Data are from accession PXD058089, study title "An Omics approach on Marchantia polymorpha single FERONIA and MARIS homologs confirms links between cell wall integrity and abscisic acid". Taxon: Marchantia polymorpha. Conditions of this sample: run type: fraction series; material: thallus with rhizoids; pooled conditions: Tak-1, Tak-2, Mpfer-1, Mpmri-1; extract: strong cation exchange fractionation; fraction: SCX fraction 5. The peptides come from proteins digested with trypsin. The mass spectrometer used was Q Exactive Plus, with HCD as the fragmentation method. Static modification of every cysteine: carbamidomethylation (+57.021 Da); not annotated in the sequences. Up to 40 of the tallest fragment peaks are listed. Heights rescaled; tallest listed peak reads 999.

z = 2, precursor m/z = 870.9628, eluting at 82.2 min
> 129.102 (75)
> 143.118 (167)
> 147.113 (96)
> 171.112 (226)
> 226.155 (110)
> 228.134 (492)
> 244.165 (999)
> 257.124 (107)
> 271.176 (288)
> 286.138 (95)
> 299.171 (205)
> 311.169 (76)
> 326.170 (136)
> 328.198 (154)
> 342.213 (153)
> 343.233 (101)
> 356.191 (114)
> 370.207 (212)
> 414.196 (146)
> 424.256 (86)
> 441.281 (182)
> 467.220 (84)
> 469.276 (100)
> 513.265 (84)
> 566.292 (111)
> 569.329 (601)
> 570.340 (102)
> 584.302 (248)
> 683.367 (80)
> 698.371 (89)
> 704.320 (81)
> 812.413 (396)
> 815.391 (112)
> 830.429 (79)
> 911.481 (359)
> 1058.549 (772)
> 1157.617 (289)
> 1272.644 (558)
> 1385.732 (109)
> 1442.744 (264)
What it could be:
1. VAGAGLDVFVNEPEVPK | 0.99
Modifications: none
Chemical formula: C79H125N19O25
Calculated monoisotopic mass: 1739.9094 Da
Precursor error: +0.9 ppm
Backbone bonds with an ion: 14 of 16
Ions assigned: 129.102 -> y1-H2O+ | 143.118 -> a2+ | 147.113 -> y1+ | 171.112 -> b2+ | 226.155 -> y2-H2O+ | 228.134 -> b3+ | 244.165 -> y2+ | 257.124 -> internal AGAG | 271.176 -> a4+ | 286.138 -> internal GLD | 299.171 -> b4+ | 326.170 -> internal PEV | 328.198 -> a5+ | 343.233 -> y3+ | 356.191 -> b5+ | 441.281 -> a6+ | 469.276 -> b6+ | 566.292 -> b7-H2O+ | 569.329 -> y5+ | 584.302 -> b7+ | 683.367 -> b8+ | 698.371 -> y6+ | 812.413 -> y7+ | 911.481 -> y8+ | 1058.549 -> y9+ | 1157.617 -> y10+ | 1272.644 -> y11+ | 1385.732 -> y12+ | 1442.744 -> y13+